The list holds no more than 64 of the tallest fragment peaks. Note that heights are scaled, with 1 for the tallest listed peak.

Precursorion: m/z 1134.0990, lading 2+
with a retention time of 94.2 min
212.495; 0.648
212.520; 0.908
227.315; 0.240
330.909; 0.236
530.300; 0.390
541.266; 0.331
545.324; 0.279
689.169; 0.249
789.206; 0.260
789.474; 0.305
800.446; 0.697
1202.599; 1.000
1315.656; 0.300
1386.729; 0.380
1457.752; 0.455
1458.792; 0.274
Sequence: YVASYLLAALGGNSSPSAK(ac)DIK, 0.45 / YVASYLLAALGGNSSPSAKDIK(ac), 0.15
Localization is not certain.
Neutral mass: 2266.183 Da
Fragment ions, assuming the first:
545.32 y4+
800.45 y7+ +PSA
1202.60 y12+
1315.66 y13+ +L
1386.73 y14+ +A
1457.75 y15+ +A

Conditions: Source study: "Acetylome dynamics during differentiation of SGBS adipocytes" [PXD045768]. The sample is from Homo sapiens. The sample: strain: SGBS; material: differentiating adipocytes (cells); treatment: adipogenic differentiation; extract: acetyl-lysine immunoaffinity enriched peptides. The peptides come from proteins digested with trypsin. Measurements were performed with Q Exactive HF as the instrument.